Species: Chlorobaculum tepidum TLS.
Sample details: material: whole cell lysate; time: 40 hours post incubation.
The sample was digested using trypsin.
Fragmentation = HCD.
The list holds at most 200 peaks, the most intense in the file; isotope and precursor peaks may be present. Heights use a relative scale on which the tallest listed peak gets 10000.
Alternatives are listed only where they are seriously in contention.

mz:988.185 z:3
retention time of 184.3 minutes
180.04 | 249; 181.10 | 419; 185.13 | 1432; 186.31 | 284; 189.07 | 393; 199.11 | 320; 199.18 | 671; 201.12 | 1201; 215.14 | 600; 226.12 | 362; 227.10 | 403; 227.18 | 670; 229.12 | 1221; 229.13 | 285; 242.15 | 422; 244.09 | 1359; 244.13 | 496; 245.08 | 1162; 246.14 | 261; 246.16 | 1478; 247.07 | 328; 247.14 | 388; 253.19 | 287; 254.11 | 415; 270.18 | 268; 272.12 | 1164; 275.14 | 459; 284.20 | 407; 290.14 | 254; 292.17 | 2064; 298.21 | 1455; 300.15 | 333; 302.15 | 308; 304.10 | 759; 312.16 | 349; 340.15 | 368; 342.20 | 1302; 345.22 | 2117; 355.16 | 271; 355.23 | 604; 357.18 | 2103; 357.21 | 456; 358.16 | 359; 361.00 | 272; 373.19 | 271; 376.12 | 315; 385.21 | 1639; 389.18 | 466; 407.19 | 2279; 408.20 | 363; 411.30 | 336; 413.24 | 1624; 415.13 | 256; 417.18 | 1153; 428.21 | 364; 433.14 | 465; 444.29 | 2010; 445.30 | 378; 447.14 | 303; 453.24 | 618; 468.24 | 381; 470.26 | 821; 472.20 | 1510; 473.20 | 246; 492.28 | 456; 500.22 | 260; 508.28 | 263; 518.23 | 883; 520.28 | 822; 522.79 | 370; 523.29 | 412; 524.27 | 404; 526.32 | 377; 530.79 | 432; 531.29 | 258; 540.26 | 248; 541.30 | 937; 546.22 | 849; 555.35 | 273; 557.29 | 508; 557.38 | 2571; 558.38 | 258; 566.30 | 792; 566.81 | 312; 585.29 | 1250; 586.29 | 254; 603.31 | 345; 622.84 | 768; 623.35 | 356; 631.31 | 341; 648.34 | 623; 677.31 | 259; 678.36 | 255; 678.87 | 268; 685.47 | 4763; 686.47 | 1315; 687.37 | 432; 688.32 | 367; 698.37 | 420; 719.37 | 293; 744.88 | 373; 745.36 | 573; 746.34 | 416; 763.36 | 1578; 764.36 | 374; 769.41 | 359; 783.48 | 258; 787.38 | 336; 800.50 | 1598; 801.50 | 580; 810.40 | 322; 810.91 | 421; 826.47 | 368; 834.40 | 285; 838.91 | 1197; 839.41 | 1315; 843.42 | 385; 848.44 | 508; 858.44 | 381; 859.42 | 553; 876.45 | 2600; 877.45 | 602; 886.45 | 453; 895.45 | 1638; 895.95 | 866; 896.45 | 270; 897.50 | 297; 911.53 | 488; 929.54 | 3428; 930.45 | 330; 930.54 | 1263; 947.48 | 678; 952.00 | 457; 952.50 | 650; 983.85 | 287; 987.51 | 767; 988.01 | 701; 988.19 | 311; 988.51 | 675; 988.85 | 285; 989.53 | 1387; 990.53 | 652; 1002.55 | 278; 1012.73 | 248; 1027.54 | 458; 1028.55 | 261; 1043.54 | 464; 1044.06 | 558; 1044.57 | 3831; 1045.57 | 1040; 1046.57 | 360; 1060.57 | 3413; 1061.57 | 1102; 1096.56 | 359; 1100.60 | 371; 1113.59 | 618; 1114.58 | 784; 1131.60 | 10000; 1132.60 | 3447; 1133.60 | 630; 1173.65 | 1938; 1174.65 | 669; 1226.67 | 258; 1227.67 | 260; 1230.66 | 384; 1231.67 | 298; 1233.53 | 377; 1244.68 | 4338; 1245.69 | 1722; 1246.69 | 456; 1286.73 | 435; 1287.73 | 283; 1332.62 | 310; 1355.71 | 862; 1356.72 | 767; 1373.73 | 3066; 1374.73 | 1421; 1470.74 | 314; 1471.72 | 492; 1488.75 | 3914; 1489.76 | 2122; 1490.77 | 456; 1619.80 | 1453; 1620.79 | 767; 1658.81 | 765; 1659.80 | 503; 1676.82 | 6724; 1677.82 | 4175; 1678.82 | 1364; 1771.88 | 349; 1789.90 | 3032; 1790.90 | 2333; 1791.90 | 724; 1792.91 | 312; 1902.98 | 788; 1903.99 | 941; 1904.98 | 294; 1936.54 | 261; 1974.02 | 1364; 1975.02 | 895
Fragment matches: 185.13 internal IA | 189.07 internal GM | 199.18 internal II-28 | 201.12 internal LS | 227.18 internal II | 229.12 internal DL | 229.13 y2-17 | 242.15 internal LQ | 244.09 internal QD | 244.13 internal KD | 245.08 internal DE | 246.16 y2 | 247.07 internal MD | 270.18 internal VVA | 275.14 b2-17 | 284.20 internal ILG | 292.17 b2 | 298.21 internal IIA | 302.15 internal LGM | 304.10 internal GMD | 340.15 internal DEL-18 | 342.20 internal DII | 345.22 y3 | 355.23 internal AILG | 357.18 internal DLQ | 357.21 internal KDL | 358.16 internal DEL | 376.12 internal MDE | 389.18 b3-18 | 407.19 b3 | 408.20 b3 M+1 | 411.30 internal IIAI | 413.24 internal DIIA | 417.18 internal LGMD | 433.14 internal GMDE | 444.29 y4 | 445.30 y4 M+1 | 447.14 internal SDED | 470.26 internal LQDI | 472.20 internal DLQD | 473.20 internal DLQD M+1 | 492.28 a4 | 520.28 b4 | 522.79 y9(2+) | 523.29 y9(2+) M+1 | 530.79 b9(2+) | 531.29 b9(2+) M+1 | 557.29 y10-18(2+) | 557.38 y5 | 558.38 y5 M+1 | 566.30 y10(2+) | 566.81 y10(2+) M+1 | 622.84 y11(2+) | 623.35 y11(2+) M+1 | 631.31 b5-17 | 648.34 b5 | 678.36 y12-18(2+) | 685.47 y6 | 686.47 y6 M+1 | 687.37 y12(2+) | 744.88 y13(2+) | 746.34 b6-17 | 763.36 b6 | 764.36 b6 M+1 | 783.48 y7-17 | 800.50 y7 | 801.50 y7 M+1 | 810.40 y14(2+) | 810.91 y14(2+) M+1 | 838.91 y15(2+) | 839.41 y15(2+) M+1 | 858.44 b7-18 | 859.42 b7-17 | 876.45 b7 | 877.45 b7 M+1 | 886.45 y16-18(2+) | 895.45 y16(2+) | 895.95 y16(2+) M+1 | 896.45 y16(2+) M+2 | 911.53 y8-18 | 929.54 y8 | 930.54 y8 M+1 | 952.00 y17(2+) | 952.50 y17(2+) M+1 | 988.19 precursor(3+) | 1027.54 y9-17 | 1028.55 y9-17 M+1 | 1043.54 b9-17 | 1044.57 y9 | 1045.57 y9 M+1 | 1046.57 y9 M+2 | 1060.57 b9 | 1061.57 b9 M+1 | 1100.60 y20(2+) | 1113.59 y10-18 | 1114.58 y10-17 | 1131.60 y10 | 1132.60 y10 M+1 | 1133.60 y10 M+2 | 1173.65 b10 | 1174.65 b10 M+1 | 1226.67 y11-18 | 1227.67 y11-18 M+1 | 1244.68 y11 | 1245.69 y11 M+1 | 1246.69 y11 M+2 | 1286.73 b11 | 1287.73 b11 M+1 | 1355.71 y12-18 | 1356.72 y12-18 M+1 | 1373.73 y12 | 1374.73 y12 M+1 | 1470.74 y13-18 | 1471.72 y13-17 | 1488.75 y13 | 1489.76 y13 M+1 | 1490.77 y13 M+2 | 1619.80 y14 | 1620.79 y14 M+1 | 1658.81 y15-18 | 1659.80 y15-18 M+1 | 1676.82 y15 | 1677.82 y15 M+1 | 1678.82 y15 M+2 | 1771.88 y16-18 | 1789.90 y16 | 1790.90 y16 M+1 | 1791.90 y16 M+2 | 1792.91 y16 M+3 | 1902.98 y17 | 1903.99 y17 M+1 | 1904.98 y17 M+2 | 1974.02 y18 | 1975.02 y18 M+1
Proposed peptide: YKDLQDIIAILGMDELSDEDKLVVAR
P(correct): 99%
Mods: none
Theoretical neutral mass: 2961.5369 Da
Organism: Chlorobaculum tepidum
Precursor neutral mass: 2961.533 Da